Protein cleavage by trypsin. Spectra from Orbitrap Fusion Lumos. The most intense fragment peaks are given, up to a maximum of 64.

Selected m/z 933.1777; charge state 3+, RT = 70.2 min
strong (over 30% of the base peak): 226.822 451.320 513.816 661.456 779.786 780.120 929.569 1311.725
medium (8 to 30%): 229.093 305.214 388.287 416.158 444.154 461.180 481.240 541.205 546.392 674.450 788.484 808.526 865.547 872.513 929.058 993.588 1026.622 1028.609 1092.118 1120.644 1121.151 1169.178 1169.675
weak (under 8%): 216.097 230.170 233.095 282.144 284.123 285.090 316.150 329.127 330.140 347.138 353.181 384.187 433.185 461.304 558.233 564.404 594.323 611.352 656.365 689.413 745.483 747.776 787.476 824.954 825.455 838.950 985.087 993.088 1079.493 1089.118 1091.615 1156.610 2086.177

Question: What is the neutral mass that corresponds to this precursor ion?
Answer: Result 2796.511 Da; calc: (m/z − 1.00728) × 3.

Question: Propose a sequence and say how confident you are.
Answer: MTNNPPSAQIK(tmtpro)PGEYGFPLK(tmtpro), probability 99%

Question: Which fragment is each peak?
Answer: b2 (233.095), internal PPS (282.144), internal PGE (284.123), tag ion (305.214), b3-H2O (329.127), internal TNN (330.140), b3 (347.138), internal PPSA (353.181), internal PSAQ (384.187), a4 (433.185), b4-NH3 (444.154), y1 (451.320), b4 (461.180), internal PPSAQ (481.240), b5-NH3 (541.205), y2-H2O (546.392), b5 (558.233), y2 (564.404), internal PPSAQI (594.323), y9 2+ (656.365), y3 (661.456), internal QIK(tmtpro) (674.450), y4 (808.526), y5 (865.547), y10 2+ (872.513), y11 2+ (929.058), internal PSAQIK(tmtpro) (929.569), y12 2+ (993.088), y12 2+ isotope (993.588), y6 (1028.609), y15 2+ (1120.644), y15 2+ isotope (1121.151), y16 2+ (1169.178), y16 2+ isotope (1169.675), y9 (1311.725)

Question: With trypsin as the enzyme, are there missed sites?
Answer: Zero.

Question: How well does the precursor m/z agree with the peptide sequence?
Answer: Since the calculated m/z is 933.1783, the error works out to -0.6 ppm.